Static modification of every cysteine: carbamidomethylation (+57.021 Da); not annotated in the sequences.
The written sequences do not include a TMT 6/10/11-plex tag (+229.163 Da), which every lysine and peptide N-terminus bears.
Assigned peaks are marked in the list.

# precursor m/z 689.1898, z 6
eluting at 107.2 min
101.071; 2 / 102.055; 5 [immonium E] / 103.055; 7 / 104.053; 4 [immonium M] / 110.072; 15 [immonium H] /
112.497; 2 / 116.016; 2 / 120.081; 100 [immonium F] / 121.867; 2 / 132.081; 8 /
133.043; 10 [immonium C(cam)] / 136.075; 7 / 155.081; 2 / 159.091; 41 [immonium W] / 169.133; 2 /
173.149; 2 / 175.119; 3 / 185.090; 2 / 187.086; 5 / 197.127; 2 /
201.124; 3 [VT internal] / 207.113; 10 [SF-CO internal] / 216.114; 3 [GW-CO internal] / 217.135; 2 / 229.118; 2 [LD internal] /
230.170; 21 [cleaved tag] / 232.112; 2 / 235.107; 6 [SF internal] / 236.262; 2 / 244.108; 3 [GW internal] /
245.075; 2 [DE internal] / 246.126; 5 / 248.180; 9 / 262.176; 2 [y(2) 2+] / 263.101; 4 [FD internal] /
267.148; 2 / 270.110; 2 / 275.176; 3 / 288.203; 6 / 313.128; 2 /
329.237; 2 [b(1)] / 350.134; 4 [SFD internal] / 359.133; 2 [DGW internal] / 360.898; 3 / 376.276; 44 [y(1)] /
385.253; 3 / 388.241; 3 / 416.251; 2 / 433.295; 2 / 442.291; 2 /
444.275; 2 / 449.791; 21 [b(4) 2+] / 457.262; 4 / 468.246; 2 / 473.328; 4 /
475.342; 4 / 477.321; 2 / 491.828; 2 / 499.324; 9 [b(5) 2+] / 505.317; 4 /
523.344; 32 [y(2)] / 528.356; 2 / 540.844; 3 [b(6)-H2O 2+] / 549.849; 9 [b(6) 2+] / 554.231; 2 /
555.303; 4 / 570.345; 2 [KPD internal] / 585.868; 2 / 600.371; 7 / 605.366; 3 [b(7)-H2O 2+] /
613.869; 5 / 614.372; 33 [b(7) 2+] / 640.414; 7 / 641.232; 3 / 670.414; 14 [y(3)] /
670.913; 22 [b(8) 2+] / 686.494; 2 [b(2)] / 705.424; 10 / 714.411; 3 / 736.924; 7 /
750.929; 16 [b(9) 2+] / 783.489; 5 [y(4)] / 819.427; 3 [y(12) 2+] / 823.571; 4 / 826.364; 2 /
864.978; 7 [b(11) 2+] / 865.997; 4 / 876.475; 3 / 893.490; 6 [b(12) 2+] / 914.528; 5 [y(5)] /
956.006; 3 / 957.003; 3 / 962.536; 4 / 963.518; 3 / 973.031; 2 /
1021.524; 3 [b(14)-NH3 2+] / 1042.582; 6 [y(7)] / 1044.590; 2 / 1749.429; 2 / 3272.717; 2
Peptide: VKPDVTELCLDGWSFDATTLDEHGAMLFFK, fairly confident, 90%
Elemental formula: C180[13C]12H292N39[15N]3O54S2 | Error: -4.8 ppm | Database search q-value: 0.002 | Order not fixed by the main ion series: P3-D4, L10-D11, W13-T18, T19-H23, G24-A25

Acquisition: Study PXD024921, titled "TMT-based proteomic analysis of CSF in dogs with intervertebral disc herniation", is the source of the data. The sample was obtained from Canis lupus familiaris. The study profiles cerebrospinal fluid proteins in dogs with intervertebral disc herniation and in healthy control dogs, to find disease-related proteins and pathways. Nine affected and six healthy dogs were labelled with TMT 10-plex across two multiplexed experiments, each including a pooled internal standard. Metabolomics was done separately. Sample details: material: cerebrospinal fluid; multiplexed groups: intervertebral disc herniation and healthy control, with pooled internal standard. The peptides result from digestion with trypsin. What were the spectra measured on? Q Exactive Plus.